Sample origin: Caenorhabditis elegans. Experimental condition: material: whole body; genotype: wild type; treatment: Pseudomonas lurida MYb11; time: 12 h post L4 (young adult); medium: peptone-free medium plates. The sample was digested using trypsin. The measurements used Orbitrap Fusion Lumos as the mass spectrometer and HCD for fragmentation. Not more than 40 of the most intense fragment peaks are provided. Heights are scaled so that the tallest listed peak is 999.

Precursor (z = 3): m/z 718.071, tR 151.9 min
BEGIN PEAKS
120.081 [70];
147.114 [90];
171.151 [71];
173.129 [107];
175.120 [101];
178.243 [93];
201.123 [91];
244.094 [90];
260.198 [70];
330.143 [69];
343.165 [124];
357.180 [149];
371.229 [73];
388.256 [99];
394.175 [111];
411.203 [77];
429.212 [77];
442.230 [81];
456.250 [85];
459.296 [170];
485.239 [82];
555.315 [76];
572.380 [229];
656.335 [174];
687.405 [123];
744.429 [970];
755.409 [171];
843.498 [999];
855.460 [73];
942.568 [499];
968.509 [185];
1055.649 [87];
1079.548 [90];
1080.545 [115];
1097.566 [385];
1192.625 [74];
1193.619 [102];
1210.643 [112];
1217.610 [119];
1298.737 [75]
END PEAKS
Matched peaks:
m/z 147.114: y1
m/z 244.094: int(NE)
m/z 260.198: y2
m/z 330.143: b4
m/z 343.165: int(VNE)
m/z 357.180: int(NEL)
m/z 371.229: y3-NH3
m/z 388.256: y3
m/z 411.203: b5-H2O
m/z 429.212: b5
m/z 442.230: int(VVNE)
m/z 456.250: int(VNEL)
m/z 459.296: y4
m/z 572.380: y5
m/z 656.335: b7
m/z 687.405: y6
m/z 744.429: y7
m/z 755.409: b8
m/z 843.498: y8
m/z 942.568: y9
m/z 968.509: b10
m/z 1055.649: y10
m/z 1079.548: b11-H2O
m/z 1080.545: b11-NH3
m/z 1097.566: b11
m/z 1192.625: b12-H2O
m/z 1193.619: b12-NH3
m/z 1210.643: b12
m/z 1298.737: y12
Proposed sequence: GGQSVQVVVNELVVGDIAQIK
Estimated confidence: very strong, 99%
Chemical formula: C94H162N26O31
Theoretical neutral mass: 2151.1899 Da
Matched intensity: 85%
Backbone bonds with an ion: 16 of 20